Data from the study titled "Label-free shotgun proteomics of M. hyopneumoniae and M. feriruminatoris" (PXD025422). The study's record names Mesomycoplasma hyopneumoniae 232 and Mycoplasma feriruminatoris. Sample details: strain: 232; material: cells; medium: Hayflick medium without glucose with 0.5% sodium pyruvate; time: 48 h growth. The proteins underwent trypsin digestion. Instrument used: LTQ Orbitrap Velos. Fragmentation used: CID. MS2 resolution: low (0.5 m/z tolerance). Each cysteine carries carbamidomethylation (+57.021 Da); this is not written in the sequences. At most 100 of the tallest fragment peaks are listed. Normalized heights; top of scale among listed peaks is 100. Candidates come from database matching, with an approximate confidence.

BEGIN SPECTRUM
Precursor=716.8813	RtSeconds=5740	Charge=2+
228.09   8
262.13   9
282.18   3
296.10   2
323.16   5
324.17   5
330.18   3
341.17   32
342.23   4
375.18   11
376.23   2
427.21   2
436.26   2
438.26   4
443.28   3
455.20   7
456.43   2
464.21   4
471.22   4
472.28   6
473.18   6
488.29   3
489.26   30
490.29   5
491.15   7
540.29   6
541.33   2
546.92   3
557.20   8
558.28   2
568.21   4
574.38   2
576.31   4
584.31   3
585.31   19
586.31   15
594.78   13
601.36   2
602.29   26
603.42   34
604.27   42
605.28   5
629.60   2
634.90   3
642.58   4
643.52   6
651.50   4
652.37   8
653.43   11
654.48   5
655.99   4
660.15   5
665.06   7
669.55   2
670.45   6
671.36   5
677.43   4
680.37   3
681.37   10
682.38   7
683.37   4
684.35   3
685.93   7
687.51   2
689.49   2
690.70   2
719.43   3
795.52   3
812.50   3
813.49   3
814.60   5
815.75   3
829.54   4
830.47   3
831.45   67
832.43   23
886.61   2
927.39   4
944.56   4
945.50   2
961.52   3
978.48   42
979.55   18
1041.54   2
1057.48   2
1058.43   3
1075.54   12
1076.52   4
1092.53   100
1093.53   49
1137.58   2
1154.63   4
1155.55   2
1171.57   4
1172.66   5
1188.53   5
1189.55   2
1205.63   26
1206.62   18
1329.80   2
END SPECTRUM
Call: NLINFLNDNLSR
Chance of being right: 99%
Competing matches: none
Mods: none | Precursor error: +0.7 ppm | Explained intensity: 73% | Cleavages seen: 8 of 11 | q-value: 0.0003 | Protein match: Protein translocase subunit SecA (secA, Q601A7) | Position in protein: 649-660 | Order taken from the database: N1-L2, L6-N7, S11-R12
Ion assignments: 262.13 (y2 +SR) | 375.18 (y3 +L) | 489.26 (y4 +N) | 604.27 (y5 +D) | 831.45 (y7 +LN) | 978.48 (y8 +F) | 1092.53 (y9 +N) | 1205.63 (y10 +I) | 603.42 (y10(2+)) | 228.09 (b2 +NL) | 341.17 (b3 +I) | 455.20 (b4 +N) | 602.29 (b5 +F) | 829.54 (b7 +LN) | 944.56 (b8 +D) | 1058.43 (b9 +N) | 1171.57 (b10 +L) | 471.22 (y4-H2O) | 472.28 (y4-NH3) | 813.49 (y7-H2O) | 961.52 (y8-NH3) | 1075.54 (y9-NH3) | 323.16 (b3-H2O) | 438.26 (b4-NH3) | 584.31 (b5-H2O) | 585.31 (b5-NH3) | 812.50 (b7-NH3) | 927.39 (b8-NH3) | 1041.54 (b9-NH3) | 1154.63 (b10-NH3) | 427.21 (a4) | 574.38 (a5) | 594.78 (y10-H2O(2+) or y10-NH3(2+)) | 376.23 (y3 13C) | 490.29 (y4 13C) | 605.28 (y5 13C) | 832.43 (y7 13C) | 945.50 (b8 13C) | 979.55 (y8 13C) | 1076.52 (y9-NH3 13C) | 1093.53 (y9 13C) | 1155.55 (b10-NH3 13C) | 1206.62 (y10 13C)